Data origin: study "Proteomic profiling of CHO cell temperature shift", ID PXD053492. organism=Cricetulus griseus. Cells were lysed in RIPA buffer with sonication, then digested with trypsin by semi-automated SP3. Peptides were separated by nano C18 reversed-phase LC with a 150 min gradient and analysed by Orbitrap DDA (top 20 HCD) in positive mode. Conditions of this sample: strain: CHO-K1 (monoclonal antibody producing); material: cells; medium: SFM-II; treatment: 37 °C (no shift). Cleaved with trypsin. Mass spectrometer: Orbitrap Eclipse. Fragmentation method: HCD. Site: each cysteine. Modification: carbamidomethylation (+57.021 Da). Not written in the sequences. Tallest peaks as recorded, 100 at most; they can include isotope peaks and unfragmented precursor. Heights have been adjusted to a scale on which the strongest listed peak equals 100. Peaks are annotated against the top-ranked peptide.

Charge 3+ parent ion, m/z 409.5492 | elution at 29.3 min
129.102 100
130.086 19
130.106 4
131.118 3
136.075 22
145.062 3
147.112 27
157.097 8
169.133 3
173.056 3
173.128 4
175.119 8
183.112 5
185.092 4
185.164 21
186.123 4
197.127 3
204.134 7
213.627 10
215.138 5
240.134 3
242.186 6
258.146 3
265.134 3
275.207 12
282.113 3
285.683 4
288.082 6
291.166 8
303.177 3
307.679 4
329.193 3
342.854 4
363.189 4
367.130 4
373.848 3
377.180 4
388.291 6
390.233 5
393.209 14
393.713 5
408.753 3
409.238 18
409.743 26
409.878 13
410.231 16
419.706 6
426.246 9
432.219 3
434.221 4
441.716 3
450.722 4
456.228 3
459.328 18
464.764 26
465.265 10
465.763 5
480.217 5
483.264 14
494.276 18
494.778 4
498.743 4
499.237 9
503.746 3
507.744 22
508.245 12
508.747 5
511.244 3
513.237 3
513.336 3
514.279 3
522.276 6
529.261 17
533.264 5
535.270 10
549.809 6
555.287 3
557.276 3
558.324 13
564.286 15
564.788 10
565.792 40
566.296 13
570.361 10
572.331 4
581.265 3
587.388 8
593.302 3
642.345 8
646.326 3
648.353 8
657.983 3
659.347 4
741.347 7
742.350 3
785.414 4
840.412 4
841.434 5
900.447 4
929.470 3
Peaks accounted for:
147.112 y1+
363.189 y3+
434.221 y4+
535.270 y5+
648.353 y6+
785.414 y7+
393.209 y7++
900.447 y8+
450.722 y8++
507.744 y9++
564.286 y10++
129.102 y1-H2O+
130.086 y1-NH3+
258.146 y2-H2O+
441.716 y8-H2O++
498.743 y9-H2O++
499.237 y9-NH3++
555.287 y10-H2O++
185.164 a2+
480.217 int INDH
130.106 y1-H2O+ 13C
393.713 y7++ 13C
508.245 y9++ 13C
508.747 y9++ 13C2
564.788 y10++ 13C
Ranking: {"VINDHLTASEK": "99%"}
Modified residues: none
Formula: C52H87N15O19
Calculated monoisotopic mass: 1225.6303 Da
Precursor mass error: -3.7 ppm
Explained intensity: 37%
Cleavages seen: 9 of 10
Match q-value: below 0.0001
From protein: Biogenesis of lysosome-related organelles complex 1 subunit 5 (Bloc1s5, G3HD99)
Position in protein: 131-141
Taxon: Cricetulus griseus
Observed mass: 1225.626 Da
Residues whose order the peaks leave open: S9-E10
Probable co-eluting peptide: LKGDDLQAIKK [z=3] - b2+ 242.186, y2+ 275.207, y3+ 388.291, y4+ 459.328, b5+ 529.261, y5+ 587.388, b6+ 642.345, b8+ 841.434